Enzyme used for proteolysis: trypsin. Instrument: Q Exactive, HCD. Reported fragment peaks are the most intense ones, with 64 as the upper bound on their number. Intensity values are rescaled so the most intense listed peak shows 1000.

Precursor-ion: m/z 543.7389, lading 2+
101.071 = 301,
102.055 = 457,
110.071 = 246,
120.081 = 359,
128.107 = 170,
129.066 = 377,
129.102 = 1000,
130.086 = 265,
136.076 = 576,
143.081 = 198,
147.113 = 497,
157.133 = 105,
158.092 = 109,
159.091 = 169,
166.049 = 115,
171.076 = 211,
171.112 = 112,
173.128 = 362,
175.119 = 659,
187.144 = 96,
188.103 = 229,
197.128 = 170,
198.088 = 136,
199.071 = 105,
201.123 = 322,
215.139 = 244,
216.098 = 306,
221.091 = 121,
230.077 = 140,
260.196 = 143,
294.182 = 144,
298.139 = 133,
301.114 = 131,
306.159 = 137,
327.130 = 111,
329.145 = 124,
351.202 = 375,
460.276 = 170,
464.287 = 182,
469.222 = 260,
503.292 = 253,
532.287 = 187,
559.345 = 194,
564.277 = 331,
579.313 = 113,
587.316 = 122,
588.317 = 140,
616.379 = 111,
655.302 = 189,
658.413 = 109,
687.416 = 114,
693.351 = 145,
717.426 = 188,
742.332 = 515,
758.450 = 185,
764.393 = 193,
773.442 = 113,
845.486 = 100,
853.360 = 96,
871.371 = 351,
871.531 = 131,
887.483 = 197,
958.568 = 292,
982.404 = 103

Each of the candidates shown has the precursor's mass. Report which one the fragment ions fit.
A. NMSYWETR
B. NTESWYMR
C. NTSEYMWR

The peptide is NTESWYMR (B). Matching the b and y ions to the spectrum gives 1 for A, 7 for B and 4 for C.

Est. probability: 0.99
Peak assignments: [(102.055, "E immonium"), (136.076, "Y immonium"), (158.092, "y(1)-NH3"), (159.091, "W immonium"), (175.119, "y(1)"), (188.103, "a(2)"), (198.088, "b(2)-H2O"), (199.071, "b(2)-NH3"), (216.098, "b(2)"), (306.159, "y(2)"), (327.130, "b(3)-H2O"), (469.222, "y(3)"), (655.302, "y(4)"), (742.332, "y(5)"), (853.360, "y(6)-H2O"), (871.371, "y(6)")]